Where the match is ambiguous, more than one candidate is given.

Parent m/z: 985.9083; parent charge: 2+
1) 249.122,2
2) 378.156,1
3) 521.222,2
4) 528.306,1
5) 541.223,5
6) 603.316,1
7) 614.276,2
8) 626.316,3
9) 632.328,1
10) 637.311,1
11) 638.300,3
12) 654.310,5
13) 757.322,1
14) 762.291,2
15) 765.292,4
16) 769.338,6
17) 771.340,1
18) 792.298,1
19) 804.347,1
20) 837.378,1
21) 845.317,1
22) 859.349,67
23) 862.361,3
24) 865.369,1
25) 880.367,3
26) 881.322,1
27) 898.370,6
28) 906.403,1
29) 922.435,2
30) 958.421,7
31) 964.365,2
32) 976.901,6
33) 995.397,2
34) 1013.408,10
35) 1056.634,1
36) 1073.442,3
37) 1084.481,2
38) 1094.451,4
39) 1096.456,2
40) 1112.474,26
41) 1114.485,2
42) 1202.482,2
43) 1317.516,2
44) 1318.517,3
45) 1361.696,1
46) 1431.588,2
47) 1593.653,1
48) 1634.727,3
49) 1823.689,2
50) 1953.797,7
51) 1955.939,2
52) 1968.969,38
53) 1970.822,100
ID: TFEYLDEDVPDDNENR, 99%
Precursor error: -8.0 ppm | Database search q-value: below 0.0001 | Protein's organism: Periconia digitata | Neutral mass: 1969.802 Da | Stretches of unproven order: T1-F2, D11-R16
Identified fragments:
249.122  b2
521.222  int(EYLD)
541.223  b4
626.316  a5
654.310  b5
762.291  y6
769.338  b6
859.349  y7
880.367  b7-18
898.370  b7
958.421  y8
976.901  p-18^2
995.397  b8-18
1013.408  b8
1073.442  y9
1084.481  a9
1094.451  b9-18
1112.474  b9
1202.482  y10
1317.516  y11
1318.517  y11+i
1593.653  y13
1970.822  p

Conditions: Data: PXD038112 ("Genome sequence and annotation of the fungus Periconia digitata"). The biological source of the sample is Periconia digitata. Conditions of this sample: strain: Y3 (CNCM I-4278); material: mycelium. The digest was prepared with trypsin. Analysis was carried out on timsTOF Pro.